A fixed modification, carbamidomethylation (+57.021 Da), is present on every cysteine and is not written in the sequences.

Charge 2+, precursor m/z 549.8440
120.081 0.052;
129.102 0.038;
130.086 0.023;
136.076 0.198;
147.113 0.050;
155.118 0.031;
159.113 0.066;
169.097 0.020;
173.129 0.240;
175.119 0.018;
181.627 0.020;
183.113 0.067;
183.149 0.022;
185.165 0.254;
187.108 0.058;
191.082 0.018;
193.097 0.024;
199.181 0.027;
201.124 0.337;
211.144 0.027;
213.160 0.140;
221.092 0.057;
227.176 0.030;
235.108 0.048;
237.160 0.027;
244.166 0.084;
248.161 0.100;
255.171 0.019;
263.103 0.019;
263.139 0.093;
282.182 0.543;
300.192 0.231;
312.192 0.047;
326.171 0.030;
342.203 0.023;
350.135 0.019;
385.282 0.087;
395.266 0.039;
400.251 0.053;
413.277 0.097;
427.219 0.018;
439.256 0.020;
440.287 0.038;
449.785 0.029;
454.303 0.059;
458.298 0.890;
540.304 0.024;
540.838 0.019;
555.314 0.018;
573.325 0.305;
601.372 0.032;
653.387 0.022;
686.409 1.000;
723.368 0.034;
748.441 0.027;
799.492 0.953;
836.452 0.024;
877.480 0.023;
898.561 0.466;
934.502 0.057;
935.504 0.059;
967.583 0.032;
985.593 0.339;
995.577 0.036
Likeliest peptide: LSVILDPLTK, probability 99%
Modifications: none | Calculated mass: 1097.6696 Da | Mass error: +3.5 ppm | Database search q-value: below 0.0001 | Order not fixed by the main ion series: P7-L8
Peak labels: y1 at 147.11 | y2 at 248.16 | y4 at 458.30 | y5 at 573.33 | y6 at 686.41 | y7 at 799.49 | y7++ at 400.25 | y8 at 898.56 | y8++ at 449.79 | y9 at 985.59 | b2 at 201.12 | b3 at 300.19 | b4 at 413.28 | y1-H2O at 129.10 | y1-NH3 at 130.09 | y4-H2O at 440.29 | y5-H2O at 555.31 | y9-H2O at 967.58 | b2-H2O at 183.11 | b3-H2O at 282.18 | b4-H2O at 395.27 | a2 at 173.13 | a4 at 385.28 | prec-H2O++ at 540.84 | internal-SV-CO at 159.11 | internal-SV-H2O at 169.10 | internal-PL-CO at 183.15 | internal-VI-CO at 185.17 | internal-SV at 187.11 | internal-IL-CO at 199.18 | internal-PL at 211.14 | internal-VI at 213.16 | internal-IL at 227.18 | internal-PLT at 312.19 | internal-LDP at 326.17 | internal-ILD at 342.20 | internal-DPLT at 427.22 | internal-ILDP at 439.26
Another precursor seems to contribute: YGEFFPLPK (2+, m/z 549.29): b2 at 221.09 | y2 at 244.17 | b3 at 350.14 | y4 at 454.30 | y5 at 601.37 | y6 at 748.44 | y7 at 877.48 | y8 at 934.50

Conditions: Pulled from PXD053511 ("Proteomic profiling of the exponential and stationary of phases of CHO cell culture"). Organism: Cricetulus griseus. Experimental condition: strain: CHO-K1GS (non-antibody producing); material: cell pellet; medium: CD FortiCHO with 4 mM L-glutamine; treatment: cycloheximide before harvest; dose: 100 µg/ml for 5 min; time: 96 h (exponential phase). Proteins were subjected to digestion with trypsin. Recorded with HCD fragmentation (instrument: Orbitrap Eclipse).